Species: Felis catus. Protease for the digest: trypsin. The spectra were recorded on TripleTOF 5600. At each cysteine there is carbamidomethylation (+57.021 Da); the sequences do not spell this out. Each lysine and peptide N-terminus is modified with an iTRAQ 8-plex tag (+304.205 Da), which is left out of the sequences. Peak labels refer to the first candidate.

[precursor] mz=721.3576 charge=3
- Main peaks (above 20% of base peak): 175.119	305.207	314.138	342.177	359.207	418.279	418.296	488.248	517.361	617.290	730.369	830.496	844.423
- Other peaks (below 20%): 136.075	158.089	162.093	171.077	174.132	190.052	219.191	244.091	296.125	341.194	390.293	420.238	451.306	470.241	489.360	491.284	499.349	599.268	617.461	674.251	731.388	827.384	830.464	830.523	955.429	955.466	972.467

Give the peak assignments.
175.119 [y1 +R], 359.207 [y3 +PS], 488.248 [y4 +E], 617.290 [y5 +E], 730.369 [y6 +L], 844.423 [y7 +N], 972.467 [y8 +Q], 418.296 [b1 +I], 517.361 [b2 +V], 830.496 [b5 +PTD], 341.194 [y3-H2O], 342.177 [y3-NH3], 470.241 [y4-H2O], 599.268 [y5-H2O], 827.384 [y7-NH3], 955.466 [y8-NH3], 499.349 [b2-H2O], 489.360 [a2], 244.091 [internal DQ]

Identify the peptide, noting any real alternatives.
IVPTDMNDQNLEEPSR [near certain, 99%]

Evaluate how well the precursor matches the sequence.
The calculated m/z is 721.3615, so the error is -5.5 ppm.

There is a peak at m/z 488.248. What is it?
The peak at m/z 488.248 is y4: the last 4 residues (EPSR), charge 1+.